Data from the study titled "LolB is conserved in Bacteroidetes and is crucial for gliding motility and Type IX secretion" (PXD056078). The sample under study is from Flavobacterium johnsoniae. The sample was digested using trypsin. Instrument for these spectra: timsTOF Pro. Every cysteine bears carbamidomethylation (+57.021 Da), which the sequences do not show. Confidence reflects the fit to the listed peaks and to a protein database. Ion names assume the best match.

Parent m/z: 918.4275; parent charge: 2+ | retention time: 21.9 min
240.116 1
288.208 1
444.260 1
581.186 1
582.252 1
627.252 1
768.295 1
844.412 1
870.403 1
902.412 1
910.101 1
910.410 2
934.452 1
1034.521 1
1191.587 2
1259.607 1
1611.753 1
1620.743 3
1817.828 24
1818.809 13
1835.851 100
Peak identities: 288.21 y2+; 934.45 y8+; 1191.59 y11+; 1620.74 y14+; 902.41 b8+; 627.25 b5-H2O+; 1835.85 prec+
Peptide candidates: {"QSYHEASVEVESSDIR": "90%"}
PTMs: none
Formula: C76H118N22O31
Intensity explained: 68%
Cleavages seen: 4 of 15
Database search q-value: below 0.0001
Protein match: Saccharopine dehydrogenase [NAD(+), L-lysine-forming] (SAMN05444388_102345, A0A1M5J264)
Location: 29-44
Species: Flavobacterium johnsoniae
Observed mass: 1834.840 Da